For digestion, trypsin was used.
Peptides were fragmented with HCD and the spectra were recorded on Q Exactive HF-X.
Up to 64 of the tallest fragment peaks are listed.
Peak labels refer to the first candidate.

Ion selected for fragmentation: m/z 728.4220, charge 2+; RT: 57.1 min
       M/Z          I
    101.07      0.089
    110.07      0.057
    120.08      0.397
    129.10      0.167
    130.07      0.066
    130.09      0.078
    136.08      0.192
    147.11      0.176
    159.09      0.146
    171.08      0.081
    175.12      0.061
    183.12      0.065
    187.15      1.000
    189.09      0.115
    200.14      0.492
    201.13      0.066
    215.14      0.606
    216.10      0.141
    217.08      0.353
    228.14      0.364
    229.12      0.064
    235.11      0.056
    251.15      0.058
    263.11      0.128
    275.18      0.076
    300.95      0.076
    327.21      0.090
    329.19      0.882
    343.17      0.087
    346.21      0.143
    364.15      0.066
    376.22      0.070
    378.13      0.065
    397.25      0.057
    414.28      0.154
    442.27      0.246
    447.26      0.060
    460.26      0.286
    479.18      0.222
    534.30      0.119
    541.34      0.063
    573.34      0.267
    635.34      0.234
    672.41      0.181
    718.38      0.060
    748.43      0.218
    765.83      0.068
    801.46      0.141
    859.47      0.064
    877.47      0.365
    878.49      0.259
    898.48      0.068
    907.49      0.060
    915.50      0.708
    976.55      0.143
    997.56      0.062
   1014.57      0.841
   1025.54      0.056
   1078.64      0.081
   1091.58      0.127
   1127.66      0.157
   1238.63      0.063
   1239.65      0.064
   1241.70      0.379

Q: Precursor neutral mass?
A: Take the m/z, subtract 1.00728, multiply what remains by 2, and you get 1454.829 Da.

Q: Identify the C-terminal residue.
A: K (lysine).

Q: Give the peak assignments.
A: a2 187.15, b3 329.19, y9 1014.57, y8 915.50, b2 215.14, int LN-CO 200.14, y11 1241.70, int LN 228.14, y4 460.26, y5 573.34, b4 442.27, y6 672.41, y1 147.11, y1-H2O 129.10, y10 1127.66, a4 414.28, y3 346.21, y7 801.46, int NIV 327.21, Imm-Q 101.07, int VNE 343.17, y1-NH3 130.09, y2 275.18, y8-NH3 898.48, int EV-CO 201.13, int EV 229.12, b5 541.34

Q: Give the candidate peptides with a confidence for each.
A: TLNIVNEVLNAQK 0.99
Another precursor seems to contribute: TDFDVELTSAGTAK (2+), giving b2 217.08, b3 364.15, y4 376.22, y5 447.26, b4 479.18, y6 534.30, y7 635.34, y8 748.43, y9 877.47, y10 976.55, y11 1091.58